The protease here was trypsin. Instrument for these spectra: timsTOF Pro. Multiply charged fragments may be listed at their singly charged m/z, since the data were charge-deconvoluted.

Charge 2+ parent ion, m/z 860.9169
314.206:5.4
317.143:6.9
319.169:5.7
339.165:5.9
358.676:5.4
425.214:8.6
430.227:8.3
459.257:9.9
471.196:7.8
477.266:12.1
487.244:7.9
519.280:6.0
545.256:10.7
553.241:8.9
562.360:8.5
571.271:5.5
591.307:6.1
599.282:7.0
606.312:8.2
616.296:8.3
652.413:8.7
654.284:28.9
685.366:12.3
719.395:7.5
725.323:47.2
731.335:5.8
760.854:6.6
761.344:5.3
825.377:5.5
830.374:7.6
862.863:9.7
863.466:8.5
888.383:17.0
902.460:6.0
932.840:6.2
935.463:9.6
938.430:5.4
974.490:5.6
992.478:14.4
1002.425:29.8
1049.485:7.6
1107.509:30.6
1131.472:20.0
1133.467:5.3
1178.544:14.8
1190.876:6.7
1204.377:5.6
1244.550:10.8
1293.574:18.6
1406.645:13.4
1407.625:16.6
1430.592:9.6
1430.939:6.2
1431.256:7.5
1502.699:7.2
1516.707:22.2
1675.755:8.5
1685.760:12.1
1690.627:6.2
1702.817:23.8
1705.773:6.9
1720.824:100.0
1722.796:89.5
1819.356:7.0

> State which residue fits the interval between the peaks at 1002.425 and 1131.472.
Here the gap is 129.047, a match for glutamate (E) with its residue mass of 129.043.

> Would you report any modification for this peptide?
Yes - oxidation on M12.

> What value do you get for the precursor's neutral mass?
1719.819 Da, calculated as (m/z − 1.00728) × 2.

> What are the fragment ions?
319.169 [y(3) +GSR] | 553.241 [y(5) +SM(ox)] | 654.284 [y(6) +T] | 725.323 [y(7) +A] | 888.383 [y(8) +Y] | 1002.425 [y(9) +N] | 1131.472 [y(10) +E] | 1244.550 [y(11) +L] | 1407.625 [y(12) +Y] | 760.854 [y(13)^2+ +I] | 314.206 [b(3) +LSI] | 477.266 [b(4) +Y] | 719.395 [b(6) +LE] | 938.430 [y(9)-CH4SO] | 1502.699 [y(13)-H2O] | 459.257 [b(4)-H2O] | 1720.824 [precursor] | 519.280 [IYLE internal]

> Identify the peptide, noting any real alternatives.
LSIYLENYATSM(ox)GSR [99%]